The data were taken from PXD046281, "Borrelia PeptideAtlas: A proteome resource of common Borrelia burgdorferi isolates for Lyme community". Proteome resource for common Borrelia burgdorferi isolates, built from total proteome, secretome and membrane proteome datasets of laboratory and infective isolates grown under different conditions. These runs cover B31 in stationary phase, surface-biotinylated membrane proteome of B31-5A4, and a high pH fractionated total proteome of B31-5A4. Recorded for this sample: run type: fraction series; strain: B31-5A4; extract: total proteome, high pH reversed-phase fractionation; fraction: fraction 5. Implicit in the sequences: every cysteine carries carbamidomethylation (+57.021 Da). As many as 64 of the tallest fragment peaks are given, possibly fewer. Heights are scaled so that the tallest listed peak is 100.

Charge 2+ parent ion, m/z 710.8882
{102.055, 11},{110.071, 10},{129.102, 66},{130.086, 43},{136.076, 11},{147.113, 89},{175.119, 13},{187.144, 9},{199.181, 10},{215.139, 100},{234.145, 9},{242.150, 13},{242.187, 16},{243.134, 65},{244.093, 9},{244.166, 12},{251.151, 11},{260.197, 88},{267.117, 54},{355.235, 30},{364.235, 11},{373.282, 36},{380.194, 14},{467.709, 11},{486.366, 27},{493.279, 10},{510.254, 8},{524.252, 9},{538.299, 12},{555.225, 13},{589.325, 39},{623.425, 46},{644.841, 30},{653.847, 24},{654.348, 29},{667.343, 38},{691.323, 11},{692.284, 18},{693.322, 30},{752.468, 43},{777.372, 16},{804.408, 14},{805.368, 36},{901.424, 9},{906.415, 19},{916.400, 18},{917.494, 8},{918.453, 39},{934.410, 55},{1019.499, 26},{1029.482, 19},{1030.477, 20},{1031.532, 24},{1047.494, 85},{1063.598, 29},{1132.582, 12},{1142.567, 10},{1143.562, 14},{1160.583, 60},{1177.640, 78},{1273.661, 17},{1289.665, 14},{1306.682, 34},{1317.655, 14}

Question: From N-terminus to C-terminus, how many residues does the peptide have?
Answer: Length: 11 residues.

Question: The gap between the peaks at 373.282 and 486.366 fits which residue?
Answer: They sit 113.084 apart, and that matches leucine or isoleucine (L/I) (residue mass 113.084).

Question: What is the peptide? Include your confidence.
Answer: (ac)-HQPLT(ph)VHILLK, probability 0.99

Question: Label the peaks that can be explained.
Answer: y_1 at 147.113; y_2 at 260.197; y_3 at 373.282; y_4 at 486.366; y_5 at 623.425; y_1-H2O at 129.102; y_1-NH3 at 130.086; y_2-H2O at 242.187; b_9-H3PO4 at 1063.598; HIL internal at 364.235; H immonium at 110.071

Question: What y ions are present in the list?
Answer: y1, y2, y3, y4 and y5.

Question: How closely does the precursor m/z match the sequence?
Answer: Theory gives m/z 710.8892; the error is then -1.5 ppm.